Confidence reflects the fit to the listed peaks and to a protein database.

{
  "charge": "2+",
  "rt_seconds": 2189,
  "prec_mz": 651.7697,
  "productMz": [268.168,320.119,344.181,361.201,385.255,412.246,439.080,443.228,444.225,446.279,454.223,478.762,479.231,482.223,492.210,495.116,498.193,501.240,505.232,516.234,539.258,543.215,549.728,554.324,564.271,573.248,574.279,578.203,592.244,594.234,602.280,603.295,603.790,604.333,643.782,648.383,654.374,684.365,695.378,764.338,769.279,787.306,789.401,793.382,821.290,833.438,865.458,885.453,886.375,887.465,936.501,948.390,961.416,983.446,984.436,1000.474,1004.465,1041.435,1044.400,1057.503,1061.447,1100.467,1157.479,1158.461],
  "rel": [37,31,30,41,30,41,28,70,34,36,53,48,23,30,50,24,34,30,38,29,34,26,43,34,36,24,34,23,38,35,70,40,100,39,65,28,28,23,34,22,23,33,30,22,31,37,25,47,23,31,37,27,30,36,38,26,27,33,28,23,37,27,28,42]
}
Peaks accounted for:
787.306  y6
886.375  y7
983.446  y8
492.210  y8++
549.728  y9++
320.119  b3
885.453  y8-H3PO4
443.228  y8-H3PO4++
1000.474  y9-H3PO4
1057.503  y10-H3PO4
Sequence: FGDPVVQS(ph)DMK (0.99)
PTMs: phosphorylation on S8
Mass error: -8.8 ppm
Matched intensity: 17%
Bond coverage: 4 of 10

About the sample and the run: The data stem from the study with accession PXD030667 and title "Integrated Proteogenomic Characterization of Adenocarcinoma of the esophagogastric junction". The sample comes from Homo sapiens. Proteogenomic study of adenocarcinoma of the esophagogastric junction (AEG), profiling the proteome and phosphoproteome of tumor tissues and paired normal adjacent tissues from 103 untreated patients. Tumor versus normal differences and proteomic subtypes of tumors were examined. The digestion used trypsin. Measurements were performed with autoflex as the instrument.